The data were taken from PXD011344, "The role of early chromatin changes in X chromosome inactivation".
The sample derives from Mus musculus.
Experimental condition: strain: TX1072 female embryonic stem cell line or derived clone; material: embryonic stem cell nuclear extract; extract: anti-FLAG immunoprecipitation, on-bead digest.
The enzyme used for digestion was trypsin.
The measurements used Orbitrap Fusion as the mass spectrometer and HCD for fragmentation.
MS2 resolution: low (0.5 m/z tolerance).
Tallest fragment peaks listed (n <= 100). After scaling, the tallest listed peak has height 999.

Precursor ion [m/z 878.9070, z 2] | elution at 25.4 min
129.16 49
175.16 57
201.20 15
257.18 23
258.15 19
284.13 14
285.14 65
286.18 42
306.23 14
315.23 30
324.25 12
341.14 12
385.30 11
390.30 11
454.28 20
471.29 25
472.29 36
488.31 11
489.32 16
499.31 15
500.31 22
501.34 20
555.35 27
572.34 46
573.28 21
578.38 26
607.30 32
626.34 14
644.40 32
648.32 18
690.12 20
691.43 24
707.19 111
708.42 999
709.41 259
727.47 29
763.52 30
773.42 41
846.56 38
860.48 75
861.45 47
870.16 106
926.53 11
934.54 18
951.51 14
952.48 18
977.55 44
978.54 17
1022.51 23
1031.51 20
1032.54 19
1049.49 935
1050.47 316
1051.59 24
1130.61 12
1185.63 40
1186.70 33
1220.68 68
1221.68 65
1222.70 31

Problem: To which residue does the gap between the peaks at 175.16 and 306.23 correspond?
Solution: The two peaks differ by 131.07; this matches methionine (M), residue mass 131.04.

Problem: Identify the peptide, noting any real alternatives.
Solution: ASRQEYGAADPGFTMR 0.99

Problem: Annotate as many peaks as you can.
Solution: 175.16 (y1); 306.23 (y2); 708.42 (y6); 1022.51 (y10); 315.23 (b3); 572.34 (b5); 934.54 (b9); 1049.49 (b10); 691.43 (y6-NH3); 555.35 (b5-NH3); 846.56 (b8-NH3); 1031.51 (b10-H2O); 870.16 (parent-H2O++); 573.28 (b5 isotope); 709.41 (y6 isotope); 1050.47 (b10 isotope)

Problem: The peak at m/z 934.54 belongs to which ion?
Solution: The m/z 934.54 peak is b9, meaning the first 9 residues (ASRQEYGAA), charge 1+.

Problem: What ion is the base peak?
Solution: m/z 708.42 represents y6, namely the last 6 residues (PGFTMR), charge 1+.